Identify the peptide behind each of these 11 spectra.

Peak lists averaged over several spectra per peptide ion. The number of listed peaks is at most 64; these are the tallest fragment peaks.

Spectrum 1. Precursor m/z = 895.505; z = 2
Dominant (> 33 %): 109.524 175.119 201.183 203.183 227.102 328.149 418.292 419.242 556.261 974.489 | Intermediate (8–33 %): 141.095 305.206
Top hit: [+304.2054]-LIEGVPETLDMLR 90%
Bonds covered: 4 of 12
Assignments:
y1	175.119
internal PE	227.102
internal PET	328.149
b1	418.292
y3	419.242
internal PETLD	556.261
y8	974.489

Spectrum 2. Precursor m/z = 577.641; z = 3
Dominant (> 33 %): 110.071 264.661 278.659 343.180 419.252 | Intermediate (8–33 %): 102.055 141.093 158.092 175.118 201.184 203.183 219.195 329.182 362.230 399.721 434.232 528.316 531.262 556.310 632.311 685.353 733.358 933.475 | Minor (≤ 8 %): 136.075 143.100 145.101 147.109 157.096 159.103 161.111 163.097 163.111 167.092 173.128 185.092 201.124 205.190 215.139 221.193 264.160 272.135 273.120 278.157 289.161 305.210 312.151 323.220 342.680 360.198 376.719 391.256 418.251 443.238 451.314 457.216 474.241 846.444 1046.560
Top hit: [+304.2054]-GGHELSLTTGNAGGR 99%
Bonds covered: 13 of 14 | Protein's organism: Arabidopsis thaliana
Assignments:
immonium E	102.055
immonium H	110.071
y1-NH3	158.092
internal LS-CO	173.128
y1	175.118
internal LS	201.124
internal LT	215.139
y3-NH3	272.135
internal TGN	273.120
b3^2+	278.659
y3	289.161
tag ion	305.210
b4^2+	343.180
y4	360.198
b1	362.230
a2	391.256
b5^2+	399.721
b2	419.252
b6-H2O^2+	434.232
b6^2+	443.238
y5-NH3	457.216
y5	474.241
a3	528.316
y6	531.262
b3	556.310
y7	632.311
b4	685.353
y8	733.358
y9	846.444
y10	933.475
y11	1046.560

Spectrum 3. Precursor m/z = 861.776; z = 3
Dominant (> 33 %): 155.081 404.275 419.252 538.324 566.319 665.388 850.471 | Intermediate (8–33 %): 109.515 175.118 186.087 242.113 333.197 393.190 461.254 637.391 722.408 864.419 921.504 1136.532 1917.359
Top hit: [+304.2054]-NFVGQAATSPGISGQTIQESMR 90%
Bonds covered: 10 of 21
Assignments:
internal PG	155.081
y1	175.118
internal GQ	186.087
internal SPG	242.113
y3	393.190
b1	419.252
a2	538.324
b2	566.319
a3	637.391
b3	665.388
b4	722.408
b5	850.471
y7	864.419
b6	921.504
y10	1136.532

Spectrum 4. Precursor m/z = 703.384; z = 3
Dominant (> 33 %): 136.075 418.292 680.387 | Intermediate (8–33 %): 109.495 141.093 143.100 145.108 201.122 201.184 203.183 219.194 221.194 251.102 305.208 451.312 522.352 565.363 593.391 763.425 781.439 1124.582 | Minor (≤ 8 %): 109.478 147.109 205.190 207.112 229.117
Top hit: [+304.2054]-LFDTIDN[+0.9840]LDYAAK[+304.2054] 99%
Bonds covered: 8 of 12 | Protein's organism: Arabidopsis thaliana
Assignments:
immonium Y	136.075
internal ID-CO	201.122
internal ID	229.117
tag ion	305.208
b1	418.292
y1	451.312
y2	522.352
b2	565.363
y3	593.391
b3	680.387
b4-H2O	763.425
b4	781.439
b7	1124.582

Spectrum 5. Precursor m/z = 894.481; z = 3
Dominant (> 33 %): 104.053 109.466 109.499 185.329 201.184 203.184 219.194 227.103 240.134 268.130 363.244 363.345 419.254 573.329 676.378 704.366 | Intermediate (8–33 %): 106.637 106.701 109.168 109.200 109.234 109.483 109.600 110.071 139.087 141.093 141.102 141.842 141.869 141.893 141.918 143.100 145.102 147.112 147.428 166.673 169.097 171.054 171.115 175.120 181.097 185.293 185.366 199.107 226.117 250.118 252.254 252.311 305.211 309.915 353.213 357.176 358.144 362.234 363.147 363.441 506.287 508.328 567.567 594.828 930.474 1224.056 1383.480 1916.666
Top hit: [+304.2054]-GGPGMPEMLTPTSAIMGAGLGK[+304.2054] 90%
Bonds covered: 5 of 21 | Protein's organism: Arabidopsis thaliana
Assignments:
immonium M	104.053
tag ion	305.211
b1	362.234
b2	419.254
b4	573.329
a5	676.378
b5	704.366
b7	930.474

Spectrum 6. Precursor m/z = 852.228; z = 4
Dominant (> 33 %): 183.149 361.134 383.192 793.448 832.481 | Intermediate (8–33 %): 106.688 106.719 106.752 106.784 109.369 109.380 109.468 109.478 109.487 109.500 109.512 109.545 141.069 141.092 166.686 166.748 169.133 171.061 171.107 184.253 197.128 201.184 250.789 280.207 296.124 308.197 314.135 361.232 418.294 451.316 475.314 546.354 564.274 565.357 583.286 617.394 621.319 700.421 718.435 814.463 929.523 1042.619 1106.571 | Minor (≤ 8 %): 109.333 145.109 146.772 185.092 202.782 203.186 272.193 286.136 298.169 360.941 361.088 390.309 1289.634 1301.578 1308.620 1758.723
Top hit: [+304.2054]-IGAATNPIPVADISPTVAPPIPSEPMNK[+304.2054] 90%
Bonds covered: 12 of 27
Assignments:
internal VAD	286.136
internal PSE-H2O	296.124
internal ISP	298.169
internal PIP	308.197
internal PSE	314.135
internal PVAD	383.192
b1	418.294
y1	451.316
b2	475.314
b3	546.354
y2	565.357
b4	617.394
internal PPIPSE	621.319
b5-H2O	700.421
b5	718.435
y4	793.448
b6-H2O	814.463
b6	832.481
b7	929.523
b8	1042.619
y7	1106.571

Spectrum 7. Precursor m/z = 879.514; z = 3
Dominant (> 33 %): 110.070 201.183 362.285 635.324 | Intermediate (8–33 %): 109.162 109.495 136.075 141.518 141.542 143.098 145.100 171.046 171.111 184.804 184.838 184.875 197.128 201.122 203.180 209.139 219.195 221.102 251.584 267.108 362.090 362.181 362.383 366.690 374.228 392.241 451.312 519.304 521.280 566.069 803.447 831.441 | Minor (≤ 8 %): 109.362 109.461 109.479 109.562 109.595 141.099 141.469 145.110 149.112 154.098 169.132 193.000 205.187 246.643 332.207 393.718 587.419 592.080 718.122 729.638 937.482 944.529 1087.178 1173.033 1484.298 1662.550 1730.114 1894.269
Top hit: [+304.2054]-SENPVILFEHVLLYNLK[+304.2054] 90%
Bonds covered: 6 of 16
Assignments:
immonium H	110.070
immonium Y	136.075
b1	392.241
y1	451.312
b2	521.280
b3	635.324
a5	803.447
b5	831.441
b6	944.529

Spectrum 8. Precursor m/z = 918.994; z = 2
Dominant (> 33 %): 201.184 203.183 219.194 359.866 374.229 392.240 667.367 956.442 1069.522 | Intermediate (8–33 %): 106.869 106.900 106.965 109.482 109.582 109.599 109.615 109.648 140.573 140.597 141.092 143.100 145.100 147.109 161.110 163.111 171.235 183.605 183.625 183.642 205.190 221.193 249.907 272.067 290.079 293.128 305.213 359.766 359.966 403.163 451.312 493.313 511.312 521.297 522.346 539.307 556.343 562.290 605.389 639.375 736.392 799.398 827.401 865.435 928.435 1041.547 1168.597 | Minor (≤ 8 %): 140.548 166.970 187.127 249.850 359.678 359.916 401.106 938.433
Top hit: [+304.2054]-SFQC[+57.0215]ELVM[+15.9949]AK[+304.2054] 99%
Bonds covered: 9 of 9 | Protein's organism: Arabidopsis thaliana
Assignments:
tag ion	305.213
b1	392.240
internal C[+57.0215]EL	403.163
y1	451.312
a2	511.312
b2-H2O	521.297
y2	522.346
b2	539.307
y3-CH4SO	605.389
a3	639.375
b3	667.367
a4	799.398
b4	827.401
a5	928.435
b5-H2O	938.433
b5	956.442
b6	1069.522
b7	1168.597

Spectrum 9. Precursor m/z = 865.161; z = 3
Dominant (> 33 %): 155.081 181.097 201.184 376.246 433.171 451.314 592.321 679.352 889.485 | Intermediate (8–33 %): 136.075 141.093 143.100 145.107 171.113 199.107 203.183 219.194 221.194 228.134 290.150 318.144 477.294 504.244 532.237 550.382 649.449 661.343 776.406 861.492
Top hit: [+304.2054]-ATDSPLPTVPGYDVAGVVVK[+304.2054] 90%
Bonds covered: 9 of 19 | Protein's organism: Arabidopsis thaliana
Assignments:
immonium Y	136.075
internal PG	155.081
internal VA	171.113
internal PT-H2O	181.097
internal PT	199.107
internal VAG	228.134
internal PGY	318.144
b1	376.246
internal PGYD	433.171
y1	451.314
b2	477.294
internal PGYDV	532.237
y2	550.382
b3	592.321
y3	649.449
b4-H2O	661.343
b4	679.352
b5	776.406
a6	861.492
b6	889.485

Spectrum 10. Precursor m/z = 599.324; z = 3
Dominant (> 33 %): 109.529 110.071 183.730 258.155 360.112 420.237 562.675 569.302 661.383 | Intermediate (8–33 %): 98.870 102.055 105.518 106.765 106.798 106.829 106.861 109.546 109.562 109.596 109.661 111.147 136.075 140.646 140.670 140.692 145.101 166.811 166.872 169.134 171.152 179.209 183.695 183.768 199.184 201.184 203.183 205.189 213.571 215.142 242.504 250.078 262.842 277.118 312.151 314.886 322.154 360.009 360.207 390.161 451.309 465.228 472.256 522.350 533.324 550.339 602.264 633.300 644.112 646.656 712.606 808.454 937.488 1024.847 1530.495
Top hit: [+304.2054]-DLQFELIPVDM[+15.9949]R 99%
Bonds covered: 7 of 11 | Protein's organism: Arabidopsis thaliana
Assignments:
immonium E	102.055
y2-CH4SO	258.155
y2	322.154
b1	420.237
y4-CH4SO	472.256
b2	533.324
y5-CH4SO	569.302
y5	633.300
b3	661.383
b4	808.454
b5	937.488

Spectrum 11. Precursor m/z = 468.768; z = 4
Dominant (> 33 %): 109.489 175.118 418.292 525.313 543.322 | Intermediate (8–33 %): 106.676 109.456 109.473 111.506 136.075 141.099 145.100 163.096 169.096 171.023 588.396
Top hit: [+304.2054]-IIGATNPAASEPGTIR 90%
Bonds covered: 4 of 15 | Protein's organism: Arabidopsis thaliana
Assignments:
internal PA-CO	141.099
internal PA	169.096
y1	175.118
b1	418.292
y5-H2O	525.313
y5	543.322
b3	588.396

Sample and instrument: The sample was prepared from Arabidopsis thaliana. Ions fragmented via HCD.